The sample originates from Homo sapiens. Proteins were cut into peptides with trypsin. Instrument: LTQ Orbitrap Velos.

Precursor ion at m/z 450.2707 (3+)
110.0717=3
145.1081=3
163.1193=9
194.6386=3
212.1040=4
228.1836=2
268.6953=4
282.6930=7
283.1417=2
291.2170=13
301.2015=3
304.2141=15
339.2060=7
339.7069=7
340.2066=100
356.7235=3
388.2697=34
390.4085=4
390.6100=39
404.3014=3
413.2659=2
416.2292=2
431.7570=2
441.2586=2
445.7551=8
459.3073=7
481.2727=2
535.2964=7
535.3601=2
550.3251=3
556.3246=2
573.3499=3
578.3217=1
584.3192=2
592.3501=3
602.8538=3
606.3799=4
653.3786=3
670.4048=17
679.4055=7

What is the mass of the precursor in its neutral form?
M = (m/z − 1.00728) × 3 = 1347.790 Da.

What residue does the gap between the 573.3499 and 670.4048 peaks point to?
The difference is 97.0549, which corresponds to proline (P), residue mass 97.0528.

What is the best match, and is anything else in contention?
[+144.1021]-FK[+144.1021]DPNAPK[+144.1021]
Chance of being right: 0.99
Other candidates: none found

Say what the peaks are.
ion	m/z
y2++	194.6386
internal-PN	212.1040
b2++	282.6930
internal-PNA	283.1417
y1	291.2170
b3++	340.2066
y2	388.2697
b5++	445.7551
y3	459.3073
b6++	481.2727
y4-NH3	556.3246
y4	573.3499
y5-NH3	653.3786
y5	670.4048
b3	679.4055

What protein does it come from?
High mobility group protein B1 (HMGB1, P09429), residues 89 to 96; it is shared, with other genes numbering 2.

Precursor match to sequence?
Calculated m/z: 450.2698; error: +2.0 ppm.